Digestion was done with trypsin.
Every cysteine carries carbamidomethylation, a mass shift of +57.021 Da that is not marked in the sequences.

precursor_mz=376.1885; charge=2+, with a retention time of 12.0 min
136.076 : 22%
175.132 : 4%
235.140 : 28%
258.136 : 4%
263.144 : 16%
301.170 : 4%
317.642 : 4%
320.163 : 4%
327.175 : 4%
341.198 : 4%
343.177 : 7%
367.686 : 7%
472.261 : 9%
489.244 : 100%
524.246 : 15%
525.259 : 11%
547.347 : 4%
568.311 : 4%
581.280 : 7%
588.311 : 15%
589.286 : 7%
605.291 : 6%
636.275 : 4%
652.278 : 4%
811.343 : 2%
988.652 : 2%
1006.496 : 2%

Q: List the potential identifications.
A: YVGEGAR (highly likely)

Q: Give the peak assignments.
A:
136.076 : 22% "immonium Y"
175.132 : 4% "unknown"
235.140 : 28% "a_2+"
258.136 : 4% "unknown"
263.144 : 16% "b_2+"
301.170 : 4% "unknown"
317.642 : 4% "unknown"
320.163 : 4% "b_3+"
327.175 : 4% "unknown"
341.198 : 4% "unknown"
343.177 : 7% "unknown"
367.686 : 7% "precursor-NH3++"
472.261 : 9% "unknown"
489.244 : 100% "y_5+"
524.246 : 15% "unknown"
525.259 : 11% "unknown"
547.347 : 4% "unknown"
568.311 : 4% "unknown"
581.280 : 7% "unknown"
588.311 : 15% "y_6+"
589.286 : 7% "unknown"
605.291 : 6% "unknown"
636.275 : 4% "unknown"
652.278 : 4% "unknown"
811.343 : 2% "unknown"
988.652 : 2% "unknown"
1006.496 : 2% "unknown"

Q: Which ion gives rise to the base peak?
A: For m/z 489.244, the assignment is y_5+: the last 5 residues (GEGAR), charge 1+.

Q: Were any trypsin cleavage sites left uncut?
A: No missed sites.